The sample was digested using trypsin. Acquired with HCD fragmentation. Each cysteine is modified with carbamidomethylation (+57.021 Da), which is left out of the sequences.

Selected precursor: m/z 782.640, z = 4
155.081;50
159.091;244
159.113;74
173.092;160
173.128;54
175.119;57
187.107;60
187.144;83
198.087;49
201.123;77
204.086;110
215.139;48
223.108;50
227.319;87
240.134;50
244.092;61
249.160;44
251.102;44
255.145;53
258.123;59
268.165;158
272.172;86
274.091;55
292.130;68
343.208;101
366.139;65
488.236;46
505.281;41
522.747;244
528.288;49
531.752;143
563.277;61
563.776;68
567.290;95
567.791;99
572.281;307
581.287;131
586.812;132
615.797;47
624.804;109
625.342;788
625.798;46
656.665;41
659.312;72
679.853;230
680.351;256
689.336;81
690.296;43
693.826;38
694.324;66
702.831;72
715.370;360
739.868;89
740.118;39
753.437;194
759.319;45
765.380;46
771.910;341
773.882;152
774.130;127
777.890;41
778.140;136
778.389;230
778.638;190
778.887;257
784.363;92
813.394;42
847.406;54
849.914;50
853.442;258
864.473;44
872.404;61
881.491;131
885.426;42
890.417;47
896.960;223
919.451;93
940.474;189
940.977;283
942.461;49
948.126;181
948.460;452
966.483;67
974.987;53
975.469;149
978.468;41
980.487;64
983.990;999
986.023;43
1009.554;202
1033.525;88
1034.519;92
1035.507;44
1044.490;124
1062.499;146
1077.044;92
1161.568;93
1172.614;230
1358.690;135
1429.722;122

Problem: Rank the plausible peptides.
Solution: ATLSCRASQSVSSSYLAWYQQKPGQAPR
P(correct): 99%

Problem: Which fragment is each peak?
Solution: y_17++ at 983.990; y_6 at 625.342; y_25+++ isotope at 948.460; y_12++ at 715.370; y_13++ at 771.910; b_11-H2O++ at 572.281; y_16++ isotope at 940.977; y_14++ at 853.442; prec-NH3++++ 2nd isotope at 778.887; y_11++ isotope at 680.351; imm. W at 159.091; b_10-H2O++ at 522.747; y_10 at 1172.614; y_11++ at 679.853; prec-NH3++++ at 778.389; y_15++ at 896.960; y_9 at 1009.554; y_7 at 753.437; prec-NH3++++ isotope at 778.638; y_16++ at 940.474; y_25+++ at 948.126; b_2 at 173.092; b_3-H2O at 268.165; b_9 at 975.469; b_10 at 1062.499; b_10++ at 531.752; prec-H2O++++ at 778.140; y_11 at 1358.690; y_10++ at 586.812; b_11++ at 581.287; y_8 at 881.491; b_10-H2O at 1044.490; y_12 at 1429.722; b_12++ at 624.804; y_3 at 343.208; b_11 at 1161.568; b_15-H2O++ at 784.363; y_19++ at 1077.044; y_18++ at 1033.525; y_2 at 272.172; int TL-CO at 187.144; b_6 at 689.336; int LS at 201.123; int SV-CO at 159.113; b_14-H2O++ at 702.831; b_13-H2O++ at 659.312; int YQ at 292.130; int SV at 187.107; int AW at 258.123; y_1 at 175.119; b_8 at 847.406; int LS-CO at 173.128; y_17-H2O++ at 974.987; y_2-NH3 at 255.145; b_2-H2O at 155.081; b_16++ at 849.914; int SY-CO at 223.108; y_5 at 528.288; int TL at 215.139; b_12-H2O++ at 615.797; b_9++ at 488.236; y_8-NH3 at 864.473; int SY at 251.102; b_17++ at 885.426; b_18++ at 978.468; y_9++ at 505.281

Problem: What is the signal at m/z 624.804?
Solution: The ion b_12++ gives the peak at m/z 624.804; it corresponds to the first 12 residues (ATLSCRASQSVS), charge 2+.

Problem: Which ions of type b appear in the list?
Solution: b2, b6, b8, b9, b10, b11, b12, b16, b17 and b18.

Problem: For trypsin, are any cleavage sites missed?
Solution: Total missed: 1 (after R6).